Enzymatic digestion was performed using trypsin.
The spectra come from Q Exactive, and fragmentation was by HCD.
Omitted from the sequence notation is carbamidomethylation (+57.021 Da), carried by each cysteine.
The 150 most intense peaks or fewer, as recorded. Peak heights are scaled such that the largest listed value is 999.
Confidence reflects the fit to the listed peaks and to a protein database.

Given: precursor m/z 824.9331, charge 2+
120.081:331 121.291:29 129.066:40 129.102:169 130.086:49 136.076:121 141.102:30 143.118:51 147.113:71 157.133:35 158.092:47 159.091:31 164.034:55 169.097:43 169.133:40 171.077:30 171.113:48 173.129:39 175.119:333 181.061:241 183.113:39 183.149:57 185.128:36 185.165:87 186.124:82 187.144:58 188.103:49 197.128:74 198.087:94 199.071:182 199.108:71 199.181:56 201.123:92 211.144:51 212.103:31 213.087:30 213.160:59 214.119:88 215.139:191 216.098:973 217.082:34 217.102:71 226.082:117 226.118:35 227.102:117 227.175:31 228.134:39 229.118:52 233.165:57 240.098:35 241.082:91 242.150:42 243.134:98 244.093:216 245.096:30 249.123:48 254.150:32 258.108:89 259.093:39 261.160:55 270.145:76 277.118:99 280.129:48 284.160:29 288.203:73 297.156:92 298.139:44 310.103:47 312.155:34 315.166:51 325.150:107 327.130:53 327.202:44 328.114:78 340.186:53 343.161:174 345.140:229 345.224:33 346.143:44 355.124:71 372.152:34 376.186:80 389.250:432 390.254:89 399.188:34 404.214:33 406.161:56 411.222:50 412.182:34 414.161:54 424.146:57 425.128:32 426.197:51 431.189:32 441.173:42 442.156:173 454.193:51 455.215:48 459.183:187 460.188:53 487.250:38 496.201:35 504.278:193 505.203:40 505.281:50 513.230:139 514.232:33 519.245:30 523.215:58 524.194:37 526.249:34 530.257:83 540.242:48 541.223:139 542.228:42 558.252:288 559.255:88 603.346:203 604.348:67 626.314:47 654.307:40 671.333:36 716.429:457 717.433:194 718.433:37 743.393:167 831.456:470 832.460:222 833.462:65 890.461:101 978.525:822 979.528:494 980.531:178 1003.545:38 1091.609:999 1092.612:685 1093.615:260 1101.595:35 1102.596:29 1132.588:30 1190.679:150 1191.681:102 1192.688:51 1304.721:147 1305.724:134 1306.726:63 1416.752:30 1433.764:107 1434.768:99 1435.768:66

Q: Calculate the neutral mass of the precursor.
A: 1647.852 Da, where the mass equals 2 times (m/z − 1.00728).

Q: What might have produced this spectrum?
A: {"SQENVLFDIVDTIR": "confident"}

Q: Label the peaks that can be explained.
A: F immonium at 120.081; y1-NH3 at 158.092; y1 at 175.119; VL-CO internal at 185.165; NV-CO internal at 186.124; TI-CO internal at 187.144; a2 at 188.103; TI-H2O internal at 197.128; b2-H2O at 198.087; b2-NH3 at 199.071; DI-CO internal at 201.123; VL internal at 213.160; NV internal at 214.119; TI internal at 215.139; b2 at 216.098; DT internal at 217.082; b2 iso1 at 217.102; EN-H2O internal at 226.082; DI internal at 229.118; LF-CO internal at 233.165; QE-H2O internal at 240.098; EN internal at 244.093; EN internal iso1 at 245.096; QE internal at 258.108; LF internal at 261.160; y2 at 288.203; ENV-H2O internal at 325.150; b3-H2O at 327.130; NVL internal at 327.202; b3-NH3 at 328.114; ENV internal at 343.161; b3 at 345.140; b3 iso1 at 346.143; QEN internal at 372.152; LFD internal at 376.186; y3 at 389.250; y3 iso1 at 390.254; a4 at 431.189; b4-H2O at 441.173; b4-NH3 at 442.156; b4 at 459.183; b4 iso1 at 460.188; y4-NH3 at 487.250; y4 at 504.278; y4 iso1 at 505.281; a5 at 530.257; b5-H2O at 540.242; b5-NH3 at 541.223; b5-NH3 iso1 at 542.228; b5 at 558.252; b5 iso1 at 559.255; y5 at 603.346; y5 iso1 at 604.348; b6-NH3 at 654.307; b6 at 671.333; y6 at 716.429; y6 iso1 at 717.433; y6 iso2 at 718.433; y7 at 831.456; y7 iso1 at 832.460; y7 iso2 at 833.462; y8 at 978.525; y8 iso1 at 979.528; y8 iso2 at 980.531; y9 at 1091.609; y9 iso1 at 1092.612; y9 iso2 at 1093.615; y10 at 1190.679; y10 iso1 at 1191.681; y10 iso2 at 1192.688; y11 at 1304.721; y11 iso1 at 1305.724; y11 iso2 at 1306.726; y12 at 1433.764; y12 iso1 at 1434.768; y12 iso2 at 1435.768
Likely co-fragmented peptide: EIFEELFPLEDAAK/2 at m/z 825.92, with y1 at 147.113; b2 at 243.134; y4 at 404.214; b4 at 519.245; y7 at 743.393; y8 at 890.461; y9 at 1003.545; y10 at 1132.588